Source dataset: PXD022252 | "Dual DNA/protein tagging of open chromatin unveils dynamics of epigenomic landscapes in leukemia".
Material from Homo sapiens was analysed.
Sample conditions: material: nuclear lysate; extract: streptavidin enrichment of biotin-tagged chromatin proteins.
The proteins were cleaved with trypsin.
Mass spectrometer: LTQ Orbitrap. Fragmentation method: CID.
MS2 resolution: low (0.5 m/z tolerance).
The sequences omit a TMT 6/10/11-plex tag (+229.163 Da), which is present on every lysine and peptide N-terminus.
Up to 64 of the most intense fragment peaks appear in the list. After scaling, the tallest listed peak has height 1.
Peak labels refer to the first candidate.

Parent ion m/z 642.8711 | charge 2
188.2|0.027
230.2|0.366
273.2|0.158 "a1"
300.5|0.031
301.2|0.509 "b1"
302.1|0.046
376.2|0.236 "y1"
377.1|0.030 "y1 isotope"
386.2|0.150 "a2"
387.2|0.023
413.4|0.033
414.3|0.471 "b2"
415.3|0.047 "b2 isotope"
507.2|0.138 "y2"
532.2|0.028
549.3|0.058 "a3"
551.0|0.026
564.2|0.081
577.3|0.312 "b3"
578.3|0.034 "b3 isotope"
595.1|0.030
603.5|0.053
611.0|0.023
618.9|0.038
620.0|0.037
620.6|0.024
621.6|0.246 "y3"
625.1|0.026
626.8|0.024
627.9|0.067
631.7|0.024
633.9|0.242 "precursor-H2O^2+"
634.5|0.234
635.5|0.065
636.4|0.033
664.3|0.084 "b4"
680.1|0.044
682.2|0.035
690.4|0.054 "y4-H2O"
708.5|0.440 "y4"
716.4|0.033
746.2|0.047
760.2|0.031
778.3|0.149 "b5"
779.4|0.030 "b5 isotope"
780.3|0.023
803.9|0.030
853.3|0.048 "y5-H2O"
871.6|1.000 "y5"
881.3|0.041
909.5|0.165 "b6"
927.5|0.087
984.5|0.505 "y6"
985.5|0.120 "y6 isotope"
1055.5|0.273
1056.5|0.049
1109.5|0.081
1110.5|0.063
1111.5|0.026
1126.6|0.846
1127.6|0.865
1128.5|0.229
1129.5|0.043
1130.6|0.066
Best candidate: AIYSNMK, very strong
Modified residues: only the fixed ones
Monoisotopic mass: 1283.7313 Da
Precursor error: -2.9 ppm
Bonds covered: 6 of 6
Protein match: Sarcoplasmic/endoplasmic reticulum calcium ATPase 3 (ATP2A3, Q93084)
Residues: 752-758
Species: Homo sapiens
Measured neutral mass: 1283.728 Da
Order not shown by the fragments: none